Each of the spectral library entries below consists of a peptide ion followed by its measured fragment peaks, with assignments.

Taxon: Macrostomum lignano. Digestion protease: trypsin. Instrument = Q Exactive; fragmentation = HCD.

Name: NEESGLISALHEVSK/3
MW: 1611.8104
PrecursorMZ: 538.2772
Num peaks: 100
102.055 60 Imm-E
110.072 26 Imm-H
111.081 5
120.081 14
129.066 6
129.102 30 y1-H2O
130.050 6
130.086 16 y1-NH3
131.082 6
136.076 13
143.118 18 internal GL-CO
147.113 25 y1
157.061 16
159.091 5
160.043 5
167.045 5
171.076 21
171.113 9 internal GL
173.128 6 internal IS-CO
175.119 6
178.053 12
181.061 33
183.113 5 internal IS-H2O
185.056 20
189.087 5 internal ES-CO
198.087 8
199.071 45 internal ES-H2O
199.180 15 internal LI-CO
201.123 11 internal IS
209.056 7
210.025 9
210.087 9
216.098 76 a2
216.134 8 y2-H2O
217.082 12 internal ES
226.082 35 b2-H2O
227.066 18 b2-NH3
227.175 5 internal LI
231.098 5
234.145 30 y2
241.082 6
244.093 47 b2
251.150 6 internal LH
254.149 5
256.093 10 internal ESG-H2O
258.145 38 internal SGL
267.108 14 internal HE
274.103 21 internal ESG
296.087 6
299.062 6
300.160 13 y5^2
301.058 6
310.103 7
314.098 8
328.113 5
333.213 14 y3
338.098 9
339.082 14
341.181 19
348.167 6 internal HEV-H2O
356.108 9 b3-NH3
356.703 8 y6^2
359.192 13
366.093 7
366.177 10 internal HEV
367.124 5
369.176 11
371.229 4 internal SGLI
373.135 13 b3
380.192 9 internal LHE
385.135 7
387.187 9 internal ESGL
392.221 9 y7^2
395.119 11
409.219 11 internal SALH
413.130 11
423.114 8
435.737 38 y8^2
444.245 5 y4-H2O
451.230 7 internal ALHE
462.256 21 y4
479.261 5 internal LHEV
492.280 28 y9^2
522.304 5
526.214 4
548.821 5 y10^2
550.297 7
577.332 7 y11^2
599.314 45 y5
620.848 9 y12^2
637.330 25
651.345 10
676.363 4 y13-H2O^2
712.398 26 y6
724.362 7
750.413 9
783.435 27 y7
852.458 6 y8-H2O
870.467 100 y8
983.551 33 y9
Confidence: secure, 99%

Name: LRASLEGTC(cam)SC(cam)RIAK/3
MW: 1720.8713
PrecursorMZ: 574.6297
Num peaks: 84
102.055 34 Imm-E
110.072 10
113.071 10
116.017 9
119.082 4
120.081 6
129.102 94 y1-H2O
130.050 7
130.086 73 y1-NH3
131.081 17 internal AS-CO
133.043 67 Imm-C(cam)
136.076 10
141.066 7 internal AS-H2O
147.113 100 y1
159.077 8 internal AS
160.043 10
176.020 9
178.016 4
178.053 35
200.139 8 y2-H2O
209.786 35
210.026 6
212.041 8
213.069 11
218.150 28 y2
241.064 11
248.160 14
253.166 17 b2-NH3
257.179 13
260.041 10
270.192 11 b2
321.700 7
335.698 8 b6^2
349.208 9
364.208 7 b7^2
367.702 11 y6^2
381.123 4
391.730 16
405.727 10 b8-H2O^2
414.735 7 b8^2
428.261 22 b4
447.718 31 y7^2
458.552 10
471.745 6
487.336 9 y4
496.276 7
498.243 10 y8^2
513.351 17 a5
526.754 14 y9^2
541.345 59 b5
554.944 7
562.954 8
564.201 6 internal C(cam)SC(cam)R
565.247 10
565.746 11
568.628 41 prec-H2O^3
606.303 9
633.337 6
642.392 16 a6
647.366 21 y5
670.388 56 b6
687.323 9 b12-H2O^2
696.329 60 b12^2
699.415 10 a7
716.387 9 y6-H2O
720.364 6
726.852 6 y13^2
727.410 64 b7
734.398 63 y6
738.873 20
752.875 19 b13^2
774.392 29
779.387 7 b14-H2O^2
784.435 8
788.389 40 b14^2
796.896 6
797.396 19
800.460 15 a8
810.445 17 b8-H2O
828.459 20 b8
877.405 10 y7-NH3
894.428 56 y7
995.475 8 y8
1052.497 16 y9
Confidence: secure, 99%

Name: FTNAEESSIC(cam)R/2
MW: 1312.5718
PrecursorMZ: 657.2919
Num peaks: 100
102.055 3 Imm-E
103.055 3
112.087 2 Imm-R-NH3
120.081 100 Imm-F
129.066 2
129.102 1
133.043 2 Imm-C(cam)
141.066 3
158.092 12 y1-NH3
159.091 2
167.093 4
169.061 2
173.092 1 internal AE-CO
175.119 14 y1
176.107 34
178.053 3
186.086 10 internal NA
189.102 5
198.087 2 internal TN-H2O
199.071 1
201.087 3 internal AE
203.118 2
210.025 1
216.098 9 internal TN
217.097 1
221.128 35 a2
226.082 2
231.112 13 b2-H2O
234.123 36
242.113 2
244.165 2
249.123 16 b2
252.097 1
258.091 2
262.118 7
262.150 3
269.124 1 internal TNA-H2O
270.108 2
270.144 1
271.103 4
273.134 2
287.135 6 internal TNA
297.119 2 internal NAE-H2O
298.103 2
301.129 1
304.129 1
315.130 5 internal NAE
318.123 7 y2-NH3
330.156 3
331.140 1
335.149 9 y2
345.155 11 b3-H2O
349.150 2
358.150 3
363.165 9 b3
371.155 3
376.194 1
380.203 1
389.182 1
399.149 3
406.208 3 a4
416.177 1 internal TNAE
431.207 1 y3-NH3
434.203 5 b4
448.233 4 y3
463.225 5
535.265 11 y4
562.294 6
622.297 32 y5
661.363 3
662.366 3
732.398 3
733.329 5 y6-H2O
733.402 3
751.339 38 y6
819.431 2
820.432 2
862.371 6 y7-H2O
876.453 4
877.455 6
880.382 39 y7
933.400 1 y8-H2O
951.418 26 y8
956.469 1
961.402 3
963.486 3
964.487 7
1030.425 1
1033.508 2
1047.448 1 y9-H2O
1048.437 8 y9-NH3
1050.516 5
1051.518 16
1065.461 31 y9
1131.469 1
1148.497 1 y10-H2O
1149.483 3 y10-NH3
1166.508 6 y10
1176.492 2
1177.479 4
Confidence: secure, 99%

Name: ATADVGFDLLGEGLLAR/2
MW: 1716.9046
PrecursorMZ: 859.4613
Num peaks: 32
102.055 10 Imm-E
110.072 15
120.081 20 Imm-F
136.076 11
145.097 16 a2
155.082 19 b2-H2O
173.092 44 b2
175.119 26 y1
178.053 30
201.123 11
210.025 24
211.144 11
212.103 12
215.102 6 internal DV
226.118 16 b3-H2O
246.156 10 y2
262.151 21
288.118 22 internal TAD
320.124 9 internal GFD
341.145 10 b4-H2O
359.155 52 b4
430.229 12
529.345 26 y5
715.409 62 y7
802.919 11
828.494 30 y8
878.435 10
941.577 32 y9
1056.606 43 y10
1203.676 23 y11
1260.692 100 y12
1359.755 14 y13
Confidence: secure, 99%

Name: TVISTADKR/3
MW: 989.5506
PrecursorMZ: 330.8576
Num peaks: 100
101.072 21
102.055 3
104.054 13
110.072 100
112.087 7 Imm-R-NH3
113.072 6
115.087 12
116.071 8
120.081 50
128.107 9
129.103 56
130.087 16
133.043 3
136.062 7
136.076 19
139.087 3
143.082 2
147.113 18
149.024 2
154.086 6
155.118 7
156.077 6
157.097 51
158.093 8 y1-NH3
165.102 12
166.062 3
167.093 3
171.077 3
171.113 6
172.116 6
173.129 84 a2
175.119 44 y1
183.113 2 b2-H2O
185.093 2
185.165 11
191.082 2
195.088 6
197.128 3
199.071 2
199.108 3
201.124 16 b2
205.101 15
209.104 5
217.137 12
218.151 5
219.150 3
221.140 2
223.064 3
223.156 2
226.119 13
231.124 25
232.141 2
233.095 2
234.145 13
235.119 3
244.166 6
246.157 8
251.103 14
251.151 7
262.087 2
272.172 6
289.162 3
303.145 3
303.214 43 y2
307.015 3
312.175 2
317.011 6
317.193 9
339.183 7 y6^2
339.204 3
345.177 9
349.200 3
355.210 3
362.182 6
372.167 3
383.216 3
395.726 3 y7^2
397.146 7
412.231 9
418.240 3 y3
425.142 8
448.269 2
454.251 13
461.212 6
476.267 10
489.279 8 y4
496.180 6
527.258 6
562.258 8
562.297 6
583.296 12
590.328 15 y5
612.365 3
613.376 2
642.286 12
643.288 21
677.358 35 y6
729.149 2
743.326 7
747.799 7
Confidence: secure, 99%

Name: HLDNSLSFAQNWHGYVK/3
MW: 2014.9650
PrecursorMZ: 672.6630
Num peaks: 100
101.071 12 Imm-Q
102.055 3
104.053 15
110.072 43 Imm-H
120.081 100 Imm-F
126.055 3
129.066 9
129.097 3
129.103 82 y1-H2O
130.065 12
130.087 32 y1-NH3
132.081 9
133.043 3
136.076 23 Imm-Y
141.102 53
147.113 53 y1
158.092 9
159.092 26 Imm-W
169.097 57
173.129 4
175.119 17
178.053 10
183.113 3
183.150 37
185.092 4
186.087 3
186.124 9
187.087 4
199.181 9
201.124 20
204.135 12
207.113 4
208.776 95
210.026 6
211.145 36
212.103 12
214.155 3
219.134 4
223.157 17 a2
226.119 4
229.118 13
238.119 3
246.181 5 y2
251.150 20 b2
256.130 19
260.140 20
278.154 24
282.181 12
283.141 9
284.124 3
288.134 4
311.139 4
311.171 10
316.187 22
333.156 4
339.165 8
339.202 4
354.213 11
357.177 3
375.182 4 b7-H2O^2
382.209 22
425.222 19
427.226 3
462.274 3
466.267 11 y4
480.220 4 b4
518.764 3
549.242 3 b5-H2O
557.842 4
567.253 14 b5
588.288 20
597.786 3
603.323 9 y5
606.292 9
615.298 34
622.322 3
622.846 8
642.310 5
645.288 5
680.338 4 b6
714.412 8
731.387 3
744.376 19
749.360 15 b7-H2O
767.369 10 b7
789.407 3 y6
805.371 4
827.398 15
828.434 12
848.416 35
873.417 14
903.445 5 y7
961.494 9
974.462 13
985.472 4 b9
986.578 14
1061.497 38
1102.542 4 y9
1132.536 34
1230.586 4
Confidence: secure, 99%